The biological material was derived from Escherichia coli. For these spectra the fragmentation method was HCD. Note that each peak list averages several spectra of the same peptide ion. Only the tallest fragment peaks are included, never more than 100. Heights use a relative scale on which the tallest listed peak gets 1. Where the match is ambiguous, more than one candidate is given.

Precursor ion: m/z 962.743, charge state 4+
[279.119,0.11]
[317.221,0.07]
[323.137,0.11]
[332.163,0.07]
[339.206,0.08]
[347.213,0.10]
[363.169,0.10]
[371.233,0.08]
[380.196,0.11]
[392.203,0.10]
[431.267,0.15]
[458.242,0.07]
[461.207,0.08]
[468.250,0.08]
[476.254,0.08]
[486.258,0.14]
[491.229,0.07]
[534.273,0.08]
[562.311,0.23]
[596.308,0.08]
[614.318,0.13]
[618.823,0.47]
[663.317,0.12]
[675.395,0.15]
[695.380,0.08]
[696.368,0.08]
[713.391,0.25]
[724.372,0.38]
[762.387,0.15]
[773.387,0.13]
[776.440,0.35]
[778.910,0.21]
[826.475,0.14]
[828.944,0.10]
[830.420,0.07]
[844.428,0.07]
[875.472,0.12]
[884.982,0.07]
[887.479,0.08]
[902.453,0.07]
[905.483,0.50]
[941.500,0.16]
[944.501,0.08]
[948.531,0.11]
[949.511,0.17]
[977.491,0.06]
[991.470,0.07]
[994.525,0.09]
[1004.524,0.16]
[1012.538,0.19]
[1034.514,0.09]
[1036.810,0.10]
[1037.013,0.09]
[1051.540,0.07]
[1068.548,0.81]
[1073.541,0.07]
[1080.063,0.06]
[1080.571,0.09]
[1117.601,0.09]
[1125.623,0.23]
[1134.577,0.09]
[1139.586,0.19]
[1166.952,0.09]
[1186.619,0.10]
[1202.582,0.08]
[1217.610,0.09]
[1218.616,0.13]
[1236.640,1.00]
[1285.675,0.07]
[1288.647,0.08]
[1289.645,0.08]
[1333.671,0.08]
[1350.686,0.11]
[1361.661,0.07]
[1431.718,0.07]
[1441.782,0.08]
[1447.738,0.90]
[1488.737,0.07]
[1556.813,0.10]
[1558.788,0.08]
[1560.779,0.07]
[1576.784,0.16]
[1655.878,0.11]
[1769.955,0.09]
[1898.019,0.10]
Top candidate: TGVLDQVLDALKGMDVLEFGGIEPNPAYETLMNAVK (confidence 0.99)
Modified residues: none; Elemental formula: C171H275N41O55S2; Matched intensity: 71%; Cleavages seen: 27 of 35; From protein: NADPH-dependent aldehyde reductase YqhD (yqhD, Q46856); Location: 44-79; Protein's organism: Escherichia coli
Assigned peaks:
317.221 y3
332.163 int PAY
371.233 b4
380.196 int PNPA
431.267 y4
461.207 int PAYE
468.250 b5-H2O
486.258 b5
562.311 y5
596.308 b6-H2O
614.318 b6
618.823 y11++
675.395 y6
695.380 b7-H2O
696.368 b7-NH3
713.391 b7
724.372 y13++
776.440 y7
778.910 b15++
826.475 b8
884.982 b17++
887.479 y8-H2O
902.453 y17++
905.483 y8
941.500 b9
949.511 b18++
994.525 b10-H2O
1012.538 b10
1068.548 y9
1080.063 b21++
1080.571 b21++ iso1
1125.623 b11
1139.586 y10
1218.616 y11-H2O
1236.640 y11
1333.671 y12-NH3
1350.686 y12
1441.782 b14
1447.738 y13
1556.813 b15
1558.788 y14-H2O
1576.784 y14
1655.878 b16
1898.019 b18